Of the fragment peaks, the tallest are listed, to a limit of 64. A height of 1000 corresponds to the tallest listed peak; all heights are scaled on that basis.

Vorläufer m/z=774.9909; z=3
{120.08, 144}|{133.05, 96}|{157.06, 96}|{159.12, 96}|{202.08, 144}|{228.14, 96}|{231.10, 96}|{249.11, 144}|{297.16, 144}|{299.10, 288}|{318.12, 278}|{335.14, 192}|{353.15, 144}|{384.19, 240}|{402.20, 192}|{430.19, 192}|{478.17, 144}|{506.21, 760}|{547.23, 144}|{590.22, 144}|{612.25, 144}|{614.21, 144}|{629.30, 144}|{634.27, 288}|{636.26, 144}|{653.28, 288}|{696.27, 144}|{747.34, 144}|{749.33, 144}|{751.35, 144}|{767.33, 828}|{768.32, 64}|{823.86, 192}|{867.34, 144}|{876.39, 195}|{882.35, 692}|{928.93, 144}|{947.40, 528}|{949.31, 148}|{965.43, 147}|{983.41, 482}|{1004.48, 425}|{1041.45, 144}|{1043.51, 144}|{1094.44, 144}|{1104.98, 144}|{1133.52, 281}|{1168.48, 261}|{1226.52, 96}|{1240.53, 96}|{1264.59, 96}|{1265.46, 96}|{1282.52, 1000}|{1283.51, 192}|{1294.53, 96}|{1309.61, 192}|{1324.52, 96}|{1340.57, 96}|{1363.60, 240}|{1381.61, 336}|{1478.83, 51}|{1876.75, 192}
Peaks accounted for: 335.14 -> y2 +C[+57.0215]R; 506.21 -> y4 +GN; 653.28 -> y5 +F; 767.33 -> y6 +N; 882.35 -> y7 +D; 983.41 -> y8 +T; 1168.48 -> y10 +GQ; 1282.52 -> y11 +N; 1381.61 -> y12 +V; 823.86 -> y14^2 +QH; 947.40 -> y16^2 +C[+57.0215]S; 1104.98 -> y19^2 +SDL; 202.08 -> b3 +GGS; 430.19 -> b5 +DL; 590.22 -> b6 +C[+57.0215]; 1041.45 -> b10; 1340.57 -> b13 +NGQ; 318.12 -> y2-NH3; 636.26 -> y5-NH3; 1094.44 -> y9-NH3; 547.23 -> y9-H2O^2; 1363.60 -> y12-H2O; 1876.75 -> y16-NH3; 299.10 -> b4-H2O; 402.20 -> a5; 120.08 -> imm F
Hits:
- GGSDLC[+57.0215]SQHVNGQTDNFGNC[+57.0215]R: 99%
Theoretical neutral mass: 2321.9502 Da
Precursor error: +0.3 ppm
Matched intensity: 61%
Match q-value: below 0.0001
Measured neutral mass: 2321.951 Da

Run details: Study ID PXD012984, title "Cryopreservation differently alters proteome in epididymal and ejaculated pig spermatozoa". The sample analysed here came from Sus scrofa domesticus. Digestion protease: trypsin. Instrument | TripleTOF 5600.